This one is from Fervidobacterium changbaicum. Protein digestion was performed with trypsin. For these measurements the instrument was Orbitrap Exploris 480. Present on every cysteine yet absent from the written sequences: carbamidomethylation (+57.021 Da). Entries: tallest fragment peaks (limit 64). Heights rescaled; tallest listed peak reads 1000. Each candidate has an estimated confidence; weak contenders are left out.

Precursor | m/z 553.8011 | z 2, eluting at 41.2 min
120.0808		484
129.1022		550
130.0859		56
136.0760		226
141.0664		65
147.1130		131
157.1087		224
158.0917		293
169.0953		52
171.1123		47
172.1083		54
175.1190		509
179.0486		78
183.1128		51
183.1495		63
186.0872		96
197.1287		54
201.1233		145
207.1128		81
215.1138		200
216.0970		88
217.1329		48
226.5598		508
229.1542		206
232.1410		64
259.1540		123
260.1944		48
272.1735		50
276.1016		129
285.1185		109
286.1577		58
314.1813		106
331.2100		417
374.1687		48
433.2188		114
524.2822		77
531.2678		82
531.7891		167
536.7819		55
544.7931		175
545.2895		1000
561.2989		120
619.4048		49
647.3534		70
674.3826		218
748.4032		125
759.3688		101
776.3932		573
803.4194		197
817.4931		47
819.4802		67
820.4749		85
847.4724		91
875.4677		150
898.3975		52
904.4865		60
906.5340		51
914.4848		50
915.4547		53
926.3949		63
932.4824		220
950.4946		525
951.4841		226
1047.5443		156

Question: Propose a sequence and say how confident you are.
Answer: RFELTEVGR, confident, 99%

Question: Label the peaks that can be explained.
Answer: imm. F = 120.0808 | y1-H2O = 157.1087 | y1-NH3 = 158.0917 | y1 = 175.1190 | y2-NH3 = 215.1138 | y2 = 232.1410 | y3-NH3 = 314.1813 | y3 = 331.2100 | b3 = 433.2188 | prec-H2O++ = 544.7931 | prec-NH3++ = 545.2895 | y5 = 561.2989 | b5 = 647.3534 | y6 = 674.3826 | a6 = 748.4032 | b6-NH3 = 759.3688 | b6 = 776.3932 | y7 = 803.4194 | a7 = 847.4724 | b7 = 875.4677 | a8 = 904.4865 | b8-NH3 = 915.4547 | b8 = 932.4824 | y8 = 950.4946

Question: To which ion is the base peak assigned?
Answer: m/z: 545.2895 | Ion: prec-NH3++ | Description: the whole peptide after loss of ammonia

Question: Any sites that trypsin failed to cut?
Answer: 1, C-terminal to R1.